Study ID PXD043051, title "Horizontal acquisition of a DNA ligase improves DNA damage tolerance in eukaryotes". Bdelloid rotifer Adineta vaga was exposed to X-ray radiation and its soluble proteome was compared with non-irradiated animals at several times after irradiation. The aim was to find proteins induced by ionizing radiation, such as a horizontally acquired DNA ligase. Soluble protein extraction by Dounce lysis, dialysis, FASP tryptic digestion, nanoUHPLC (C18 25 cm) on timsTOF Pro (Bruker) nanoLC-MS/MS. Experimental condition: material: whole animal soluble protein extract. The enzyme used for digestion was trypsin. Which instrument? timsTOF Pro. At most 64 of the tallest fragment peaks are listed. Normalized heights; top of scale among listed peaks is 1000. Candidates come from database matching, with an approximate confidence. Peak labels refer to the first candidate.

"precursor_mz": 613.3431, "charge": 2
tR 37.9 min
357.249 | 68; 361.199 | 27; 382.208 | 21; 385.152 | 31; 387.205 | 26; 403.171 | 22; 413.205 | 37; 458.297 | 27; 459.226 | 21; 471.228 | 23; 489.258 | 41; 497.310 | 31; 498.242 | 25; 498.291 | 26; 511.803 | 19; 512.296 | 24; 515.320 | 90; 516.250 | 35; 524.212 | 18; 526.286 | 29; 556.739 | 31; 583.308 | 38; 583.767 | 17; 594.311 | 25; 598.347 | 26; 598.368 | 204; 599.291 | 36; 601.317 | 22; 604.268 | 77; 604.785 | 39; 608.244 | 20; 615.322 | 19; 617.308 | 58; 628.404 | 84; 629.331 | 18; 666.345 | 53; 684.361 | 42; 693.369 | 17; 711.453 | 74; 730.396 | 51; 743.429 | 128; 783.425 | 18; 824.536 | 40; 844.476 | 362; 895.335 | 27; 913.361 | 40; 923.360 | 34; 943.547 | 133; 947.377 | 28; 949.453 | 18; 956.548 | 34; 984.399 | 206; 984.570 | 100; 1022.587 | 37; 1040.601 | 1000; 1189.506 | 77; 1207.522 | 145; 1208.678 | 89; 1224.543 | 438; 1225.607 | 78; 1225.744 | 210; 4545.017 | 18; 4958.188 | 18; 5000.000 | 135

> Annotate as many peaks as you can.
357.25 is y3, 458.30 is y4, 515.32 is y5, 628.40 is y6, 743.43 is y7, 844.48 is y8, 943.55 is y9, 1040.60 is y10, 382.21 is b4, 497.31 is y5-H2O, 498.29 is y5-NH3, 1022.59 is y10-H2O, 511.80 is y10-H2O 2+, 413.21 is int PVTD, 526.29 is int PVTDI, 583.31 is int PVTDIG

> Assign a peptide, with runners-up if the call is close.
GQPVTDIGTPIK, probability 99%

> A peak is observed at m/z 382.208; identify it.
You are looking at b4 at m/z 382.208, which corresponds to the first 4 residues (GQPV), charge 1+.

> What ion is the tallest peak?
m/z 1040.601 = y10; the last 10 residues (PVTDIGTPIK), charge 1+.

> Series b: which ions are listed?
b4.